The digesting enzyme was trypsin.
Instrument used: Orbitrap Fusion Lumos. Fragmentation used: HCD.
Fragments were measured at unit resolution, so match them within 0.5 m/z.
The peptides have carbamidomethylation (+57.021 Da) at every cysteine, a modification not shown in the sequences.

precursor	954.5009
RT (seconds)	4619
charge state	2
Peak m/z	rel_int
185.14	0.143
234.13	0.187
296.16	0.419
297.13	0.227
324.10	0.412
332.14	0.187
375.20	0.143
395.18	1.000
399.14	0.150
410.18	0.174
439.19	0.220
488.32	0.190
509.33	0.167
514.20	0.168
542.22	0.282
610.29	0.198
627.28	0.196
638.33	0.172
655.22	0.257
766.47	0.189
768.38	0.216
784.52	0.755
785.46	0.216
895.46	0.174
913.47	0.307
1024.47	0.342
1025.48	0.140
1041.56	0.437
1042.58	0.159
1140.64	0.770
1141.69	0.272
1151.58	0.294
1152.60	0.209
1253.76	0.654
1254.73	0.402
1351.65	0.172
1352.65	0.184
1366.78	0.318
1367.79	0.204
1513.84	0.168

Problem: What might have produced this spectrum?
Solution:
- CYAFLLVQEPAQIVEK	very strong, 99%

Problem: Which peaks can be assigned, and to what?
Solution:
296.16: a2
324.10: b2
375.20: y3
395.18: b3
488.32: y4
514.20: a4
542.22: b4
627.28: a5
655.22: b5
766.47: y7-H2O
768.38: b6
784.52: y7
785.46: y7+i
895.46: y8-H2O
913.47: y8
1041.56: y9
1042.58: y9+i
1140.64: y10
1141.69: y10+i
1253.76: y11
1254.73: y11+i
1366.78: y12
1367.79: y12+i
1513.84: y13

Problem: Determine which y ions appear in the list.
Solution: y3, y4, y7, y8, y9, y10, y11, y12 and y13.

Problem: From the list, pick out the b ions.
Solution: b2, b3, b4, b5 and b6.

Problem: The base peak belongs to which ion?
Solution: m/z 395.18 is labelled b3, which refers to the first 3 residues (CYA), charge 1+.

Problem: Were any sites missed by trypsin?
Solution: Missed cleavages: none.